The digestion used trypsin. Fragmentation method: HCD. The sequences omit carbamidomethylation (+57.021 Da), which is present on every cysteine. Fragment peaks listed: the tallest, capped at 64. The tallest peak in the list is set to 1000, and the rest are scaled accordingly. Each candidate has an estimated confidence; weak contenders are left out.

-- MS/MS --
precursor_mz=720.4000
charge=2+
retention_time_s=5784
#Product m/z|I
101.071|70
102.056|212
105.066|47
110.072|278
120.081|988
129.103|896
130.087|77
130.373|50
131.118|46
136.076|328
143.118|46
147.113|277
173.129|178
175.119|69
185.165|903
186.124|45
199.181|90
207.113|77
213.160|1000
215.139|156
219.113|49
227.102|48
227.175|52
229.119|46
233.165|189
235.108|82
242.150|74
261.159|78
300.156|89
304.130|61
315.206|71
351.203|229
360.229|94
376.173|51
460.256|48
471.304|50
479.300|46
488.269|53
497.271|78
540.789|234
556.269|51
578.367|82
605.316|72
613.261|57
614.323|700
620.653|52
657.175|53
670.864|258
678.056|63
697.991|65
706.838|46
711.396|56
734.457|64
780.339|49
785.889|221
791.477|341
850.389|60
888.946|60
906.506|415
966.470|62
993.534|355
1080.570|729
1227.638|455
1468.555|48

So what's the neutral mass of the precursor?
1438.785 Da, i.e. (m/z − 1.00728) × 2.

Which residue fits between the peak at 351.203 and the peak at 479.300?
gap=128.097; residue=lysine (K); residue mass=128.095

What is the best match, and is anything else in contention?
VLFSSN[Deamidated]GGVVKGFK
Estimated confidence: 99%

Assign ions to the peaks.
147.11 = y1; 351.20 = y3; 479.30 = y4; 578.37 = y5; 734.46 = y7; 791.48 = y8; 906.51 = y9; 993.53 = y10; 497.27 = y10^2; 1080.57 = y11; 540.79 = y11^2; 1227.64 = y12; 614.32 = y12^2; 670.86 = y13^2; 213.16 = b2; 360.23 = b3; 129.10 = y1-18; 130.09 = y1-17; 488.27 = y10-18^2; 605.32 = y12-18^2; 185.17 = a2; 711.40 = precursor-18^2; 186.12 = KG internal; 207.11 = FS-28 internal; 233.17 = LF-28 internal; 235.11 = FS internal; 261.16 = LF internal; 120.08 = immonium F

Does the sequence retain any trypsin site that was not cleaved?
Missed cleavage count: 1; located after K11.

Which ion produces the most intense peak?
Ion: b2. m/z: 213.160. Corresponds to the first 2 residues (VL), charge 1+.

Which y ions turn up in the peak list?
y1, y3, y4, y5, y7, y8, y9, y10, y11, y12 and y13.